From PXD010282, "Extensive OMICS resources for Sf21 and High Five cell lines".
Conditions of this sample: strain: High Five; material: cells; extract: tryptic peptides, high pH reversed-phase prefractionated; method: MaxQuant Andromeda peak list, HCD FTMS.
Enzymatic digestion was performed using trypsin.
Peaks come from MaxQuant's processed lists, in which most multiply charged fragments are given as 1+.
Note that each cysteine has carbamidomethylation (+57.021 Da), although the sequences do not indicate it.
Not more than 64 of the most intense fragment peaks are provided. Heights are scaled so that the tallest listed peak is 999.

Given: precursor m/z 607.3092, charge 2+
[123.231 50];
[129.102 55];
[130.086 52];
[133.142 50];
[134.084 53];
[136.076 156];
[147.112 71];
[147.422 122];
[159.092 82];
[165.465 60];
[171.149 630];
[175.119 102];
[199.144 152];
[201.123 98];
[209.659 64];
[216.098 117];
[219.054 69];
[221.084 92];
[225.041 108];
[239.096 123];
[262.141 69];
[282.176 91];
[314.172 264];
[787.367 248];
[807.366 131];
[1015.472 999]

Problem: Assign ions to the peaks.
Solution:
y1: 147.112
y2: 262.141
y6: 787.367
y8: 1015.472
b2: 199.144
b3: 314.172
y1-H2O: 129.102
y1-NH3: 130.086
a2: 171.149
internal TN: 216.098
Imm-Y: 136.076

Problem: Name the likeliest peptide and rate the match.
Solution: VVDIFTNYDK, probability 0.99

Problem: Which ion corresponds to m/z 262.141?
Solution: mz=262.141; ion=y2; description=the last 2 residues (DK), charge 1+